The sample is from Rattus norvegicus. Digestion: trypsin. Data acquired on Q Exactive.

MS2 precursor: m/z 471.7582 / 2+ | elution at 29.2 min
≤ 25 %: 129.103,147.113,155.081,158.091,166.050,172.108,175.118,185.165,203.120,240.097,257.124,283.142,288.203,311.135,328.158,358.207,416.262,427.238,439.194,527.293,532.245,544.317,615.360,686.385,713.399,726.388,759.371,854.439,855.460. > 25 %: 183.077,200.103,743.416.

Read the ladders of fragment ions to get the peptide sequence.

The precursor m/z of 471.7582 at charge 2+ translates to a neutral mass of 941.502 Da.

We read the y series from the C-terminus, starting from water plus a proton (19.018):
y1 175.118: +156.100 = R
y2 288.203: +113.085 = L/I
y? 416.262: +128.059 = a gap, perhaps Q, or A + G
y? 544.317: +128.055 = Q
y? 615.360: +71.043 = A
y? 686.385: +71.025 = A
y? 743.416: +57.031 = G
From the final y ion to the full peptide (MH+): 199.09 = a gap, perhaps A + Q

b series read N-terminus first; origin at a proton (1.007):
b2 200.103: +199.096 = a gap, perhaps A + Q
b3 257.124: +57.021 = G
b4 328.158: +71.034 = A

These steps get as far as [gap 199.096]GAAQ[gap 128.059]LR, leaving the gaps open. L stands for leucine or isoleucine, which have the same mass.

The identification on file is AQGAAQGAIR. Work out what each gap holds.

AQ weighs 199.096, for the gap of 199.096.
GA weighs 128.059, for the gap of 128.059.
Whole peptide: calculated 941.504 Da, measured 941.502.

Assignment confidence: firm, 99%
Explained peaks:
y1-NH3 158.091
a2 172.108
y1 175.118
b2-NH3 183.077
b2 200.103
b3-NH3 240.097
b3 257.124
y2 288.203
b4-NH3 311.135
b4 328.158
y4 416.262
y5-NH3 527.293
y5 544.317
y6 615.360
y7 686.385
y8-NH3 726.388
y8 743.416
y9-NH3 854.439